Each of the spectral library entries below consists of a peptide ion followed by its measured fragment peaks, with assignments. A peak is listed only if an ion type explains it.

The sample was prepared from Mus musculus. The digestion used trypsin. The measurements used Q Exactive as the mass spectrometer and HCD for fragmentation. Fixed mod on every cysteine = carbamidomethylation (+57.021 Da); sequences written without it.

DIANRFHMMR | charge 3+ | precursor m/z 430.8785
104.054(1%) [immonium M],110.072(4%) [immonium H],112.088(1%) [immonium R-NH3],120.081(2%) [immonium F],
158.093(1%) [y1-NH3],175.119(9%) [y1],201.124(70%) [a2],229.119(6%) [b2],
289.133(1%) [y2-NH3],306.159(3%) [y2],342.187(2%) [ANR internal],354.843(1%) [y8+++],
392.537(3%) [y9+++],437.200(6%) [y3],439.218(2%) [y6++],487.728(3%) [y7-NH3++],
496.240(12%) [y7++],523.246(10%) [y8-NH3++],531.759(100%) [y8++],574.261(4%) [y4],
588.302(2%) [y9++],721.323(3%) [y5]
Confidence: 99%

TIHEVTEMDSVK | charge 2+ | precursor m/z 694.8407
110.072(24%) [immonium H],129.103(5%) [y1-H2O],130.087(5%) [y1-NH3],147.113(12%) [y1],
187.145(20%) [a2],215.139(2%) [b2],239.114(3%) [HE-CO internal],246.181(3%) [y2],
249.098(3%) [HE-H2O internal],251.151(2%) [IH internal],267.109(14%) [HE internal],333.214(8%) [y3],
334.186(4%) [b3-H2O],348.166(2%) [HEV-H2O internal],352.199(22%) [b3],366.179(3%) [HEV internal],
448.242(2%) [y4],453.246(1%) [a4],481.242(11%) [b4],552.314(1%) [a5],
578.770(3%) [y10-H2O++],579.278(6%) [y5],580.310(6%) [b5],587.775(100%) [y10++],
644.318(3%) [y11++],681.359(1%) [b6],685.834(3%) [precursor-H2O++],708.323(3%) [y6],
792.393(2%) [b7-H2O],809.372(16%) [y7],908.441(22%) [y8],941.438(2%) [b8],
1019.476(2%) [y9-H2O],1037.484(26%) [y9],1056.468(2%) [b9],1125.495(2%) [b10-H2O],
1143.505(2%) [b10],1174.544(12%) [y10],1224.558(1%) [b11-H2O]
Confidence: 99%

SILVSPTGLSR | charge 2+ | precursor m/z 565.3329
86.097(100%) [immonium L/I],173.129(93%) [a2],175.120(7%) [y1],185.165(26%) [LV-CO internal],
187.108(5%) [VS internal],201.124(73%) [b2],213.160(15%) [LV internal],240.135(3%) [GLS-H2O internal],
258.146(3%) [GLS internal],300.193(6%) [LVS internal],314.207(46%) [b3],315.683(11%) [y6++],
350.193(3%) [y7-H2O++],359.200(6%) [y7++],413.276(3%) [b4],556.325(3%) [precursor-H2O++],
630.358(42%) [y6],717.390(90%) [y7],816.458(45%) [y8],929.548(31%) [y9]
Confidence: 99%